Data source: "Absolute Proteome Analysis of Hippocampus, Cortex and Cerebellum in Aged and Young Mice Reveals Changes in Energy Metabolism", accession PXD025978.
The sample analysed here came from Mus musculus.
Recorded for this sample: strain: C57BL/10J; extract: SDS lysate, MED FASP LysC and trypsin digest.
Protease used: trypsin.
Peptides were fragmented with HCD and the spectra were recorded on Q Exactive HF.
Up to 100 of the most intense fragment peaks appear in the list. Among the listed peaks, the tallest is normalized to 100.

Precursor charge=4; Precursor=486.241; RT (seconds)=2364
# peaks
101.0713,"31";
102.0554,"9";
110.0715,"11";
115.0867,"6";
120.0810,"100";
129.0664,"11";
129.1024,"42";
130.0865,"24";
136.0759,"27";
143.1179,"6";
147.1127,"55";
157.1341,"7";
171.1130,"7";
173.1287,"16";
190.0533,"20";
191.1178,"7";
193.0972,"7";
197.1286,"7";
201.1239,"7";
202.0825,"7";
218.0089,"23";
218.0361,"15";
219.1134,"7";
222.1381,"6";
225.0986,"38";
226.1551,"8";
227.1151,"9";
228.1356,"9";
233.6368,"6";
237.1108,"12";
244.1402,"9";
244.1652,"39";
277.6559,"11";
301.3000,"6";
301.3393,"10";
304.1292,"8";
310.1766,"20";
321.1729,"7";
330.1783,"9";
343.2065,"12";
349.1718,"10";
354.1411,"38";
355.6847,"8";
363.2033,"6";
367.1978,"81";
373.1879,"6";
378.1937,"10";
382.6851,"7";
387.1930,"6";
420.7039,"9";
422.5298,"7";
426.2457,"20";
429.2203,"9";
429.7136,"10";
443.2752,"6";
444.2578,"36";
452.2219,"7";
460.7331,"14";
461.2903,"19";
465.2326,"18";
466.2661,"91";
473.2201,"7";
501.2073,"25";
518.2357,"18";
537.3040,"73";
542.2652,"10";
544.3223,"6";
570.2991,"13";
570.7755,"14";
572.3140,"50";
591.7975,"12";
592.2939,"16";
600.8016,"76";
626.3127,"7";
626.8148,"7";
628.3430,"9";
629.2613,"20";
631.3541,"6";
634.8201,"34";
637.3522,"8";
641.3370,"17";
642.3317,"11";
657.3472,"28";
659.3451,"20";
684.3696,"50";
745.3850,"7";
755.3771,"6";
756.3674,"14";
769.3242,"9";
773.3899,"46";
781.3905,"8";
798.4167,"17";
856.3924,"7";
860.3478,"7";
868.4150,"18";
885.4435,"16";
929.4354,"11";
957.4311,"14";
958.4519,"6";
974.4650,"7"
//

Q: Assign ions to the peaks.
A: 101.0713 = Imm-Q, 102.0554 = Imm-E, 110.0715 = Imm-H, 120.0810 = Imm-F, 129.1024 = y1-H2O, 130.0865 = y1-NH3, 147.1127 = y1, 225.0986 = b2, 226.1551 = y2-H2O, 244.1652 = y2, 354.1411 = b3, 501.2073 = b4, 591.7975 = y11-H2O++, 592.2939 = y11-NH3++, 600.8016 = y11++, 629.2613 = b5, 657.3472 = y12++, 659.3451 = y6, 856.3924 = y8-NH3

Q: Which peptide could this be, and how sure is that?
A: SHEFQLGNRVDEANTPK (firm)
Likely also present: SRVTQSNFAVGYK/3 at m/z 486.26, with 244.1402 = b2, 310.1766 = y2, 343.2065 = b3, 367.1978 = y3, 444.2578 = b4, 466.2661 = y4, 537.3040 = y5, 572.3140 = b5, 684.3696 = y6, 773.3899 = b7, 798.4167 = y7, 885.4435 = y8